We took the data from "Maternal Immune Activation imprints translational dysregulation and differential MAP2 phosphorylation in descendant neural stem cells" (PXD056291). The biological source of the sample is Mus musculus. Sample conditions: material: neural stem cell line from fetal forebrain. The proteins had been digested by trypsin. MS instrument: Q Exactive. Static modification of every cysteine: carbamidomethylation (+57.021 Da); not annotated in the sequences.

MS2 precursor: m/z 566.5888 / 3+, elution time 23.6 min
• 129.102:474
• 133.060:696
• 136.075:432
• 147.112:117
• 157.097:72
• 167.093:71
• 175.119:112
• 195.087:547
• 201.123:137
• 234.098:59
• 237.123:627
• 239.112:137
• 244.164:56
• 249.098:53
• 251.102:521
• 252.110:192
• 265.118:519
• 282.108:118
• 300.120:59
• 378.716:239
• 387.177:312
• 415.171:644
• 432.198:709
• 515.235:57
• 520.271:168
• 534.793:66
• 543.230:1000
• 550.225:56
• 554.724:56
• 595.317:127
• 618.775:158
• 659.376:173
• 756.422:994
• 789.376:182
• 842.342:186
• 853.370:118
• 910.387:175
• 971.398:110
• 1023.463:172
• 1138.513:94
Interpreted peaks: 133.060 [y1] | 136.075 [imm. Y] | 167.093 [a2] | 195.087 [b2] | 234.098 [b3-H2O] | 252.110 [b3] | 282.108 [int. PSD-H2O] | 300.120 [int. PSD] | 387.177 [a4] | 415.171 [b4] | 515.235 [a5] | 543.230 [b5] | 554.724 [b10^2] | 618.775 [b11^2] | 842.342 [b8]
Best candidate: HGGYQPSDEHKTDLN
Match confidence: high
Chemical formula: C71H104N22O27
Error: +0.3 ppm
Backbone bonds with an ion: 8 of 14
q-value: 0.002
From protein: Creatine kinase B-type (Ckb, Q04447)
Peptide ends: one end was not made by the enzyme